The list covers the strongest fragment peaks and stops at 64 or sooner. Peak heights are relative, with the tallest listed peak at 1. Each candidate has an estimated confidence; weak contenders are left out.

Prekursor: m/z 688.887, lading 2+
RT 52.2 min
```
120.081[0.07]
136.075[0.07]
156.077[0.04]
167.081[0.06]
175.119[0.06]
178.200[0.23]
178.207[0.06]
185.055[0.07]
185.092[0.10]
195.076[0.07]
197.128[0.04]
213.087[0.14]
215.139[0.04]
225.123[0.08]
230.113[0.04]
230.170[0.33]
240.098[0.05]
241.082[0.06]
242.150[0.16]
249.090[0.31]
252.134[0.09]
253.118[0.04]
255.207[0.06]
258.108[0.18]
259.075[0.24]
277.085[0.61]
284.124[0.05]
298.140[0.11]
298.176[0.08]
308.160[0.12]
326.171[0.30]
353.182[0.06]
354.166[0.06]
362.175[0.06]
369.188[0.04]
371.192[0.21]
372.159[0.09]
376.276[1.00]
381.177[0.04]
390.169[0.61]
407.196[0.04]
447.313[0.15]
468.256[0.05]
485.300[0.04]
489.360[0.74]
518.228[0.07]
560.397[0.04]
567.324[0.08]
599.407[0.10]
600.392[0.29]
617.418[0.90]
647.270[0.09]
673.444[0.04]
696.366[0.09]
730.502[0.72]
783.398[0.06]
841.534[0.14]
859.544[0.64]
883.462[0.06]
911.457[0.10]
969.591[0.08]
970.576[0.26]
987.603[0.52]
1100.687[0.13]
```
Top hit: M[Oxidation]ELQEIQLK[TMT6plex]
Assignment confidence: 0.60
Close rivals: M[Oxidation]EIQEIQLK[TMT6plex] [0.40]
The sequence fits with Ile and with Leu.
Neutral mass: 1375.759 Da
Peak identities for the leading candidate: 213.087 (b2-CH4SO); 230.113 (QE-CO internal); 230.170 (intact tag); 240.098 (QE-H2O internal); 242.150 (LQ internal); 249.090 (a2); 258.108 (QE internal); 259.075 (b2-H2O); 277.085 (b2); 326.171 (b3-CH4SO); 353.182 (ELQ-H2O internal); 362.175 (a3); 371.192 (ELQ internal); 372.159 (b3-H2O); 376.276 (y1); 390.169 (b3); 485.300 (y6-H2O²⁺); 489.360 (y2); 518.228 (b4); 599.407 (y3-H2O); 600.392 (y3-NH3); 617.418 (y3); 647.270 (b5); 730.502 (y4); 841.534 (y5-H2O); 859.544 (y5); 969.591 (y6-H2O); 970.576 (y6-NH3); 987.603 (y6); 1100.687 (y7)

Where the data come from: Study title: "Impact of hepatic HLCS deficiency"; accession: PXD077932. Sample organism: Mus musculus. Experimental condition: run type: fraction series; material: liver; genotype: Hlcs floxed; time: 24 h fasted; tmt mix: eGFP-injected control and iCre-injected Hlcs liver knockout; fraction: 20. Enzymatic digestion was performed using trypsin. MS2 spectra: HCD, acquired on Orbitrap Fusion Lumos.